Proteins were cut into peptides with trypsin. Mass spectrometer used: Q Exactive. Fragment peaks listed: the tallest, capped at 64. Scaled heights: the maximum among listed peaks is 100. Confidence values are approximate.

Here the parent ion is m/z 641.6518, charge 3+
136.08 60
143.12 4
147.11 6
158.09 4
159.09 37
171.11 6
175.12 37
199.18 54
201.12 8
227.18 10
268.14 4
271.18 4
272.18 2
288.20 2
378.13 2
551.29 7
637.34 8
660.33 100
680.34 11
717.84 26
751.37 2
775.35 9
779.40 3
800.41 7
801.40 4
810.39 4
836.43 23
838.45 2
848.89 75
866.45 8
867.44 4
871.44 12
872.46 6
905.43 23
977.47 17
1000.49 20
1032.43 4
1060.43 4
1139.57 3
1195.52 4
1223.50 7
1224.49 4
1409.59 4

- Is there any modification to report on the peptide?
  No, nothing to report.

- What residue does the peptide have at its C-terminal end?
  R (arginine).

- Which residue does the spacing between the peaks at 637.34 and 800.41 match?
  That is a gap of 163.07, so it matches tyrosine (Y) (residue mass 163.06).

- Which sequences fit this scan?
  IIFDDYREAYYWLR
Confidence: 99%

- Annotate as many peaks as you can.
  175.12: y1 | 288.20: y2 | 637.34: y4 | 800.41: y5 | 871.44: y6 | 1000.49: y7 | 660.33: y9++ | 717.84: y10++ | 775.35: y11++ | 848.89: y12++ | 905.43: y13++ | 227.18: b2 | 158.09: y1-NH3 | 271.18: y2-NH3 | 1139.57: y8-NH3 | 199.18: a2 | 136.08: imm. Y | 159.09: imm. W

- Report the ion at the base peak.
  m/z 660.33 = y9++; the last 9 residues (YREAYYWLR), charge 2+.

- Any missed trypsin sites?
  The chain stayed uncut after R7, which makes 1.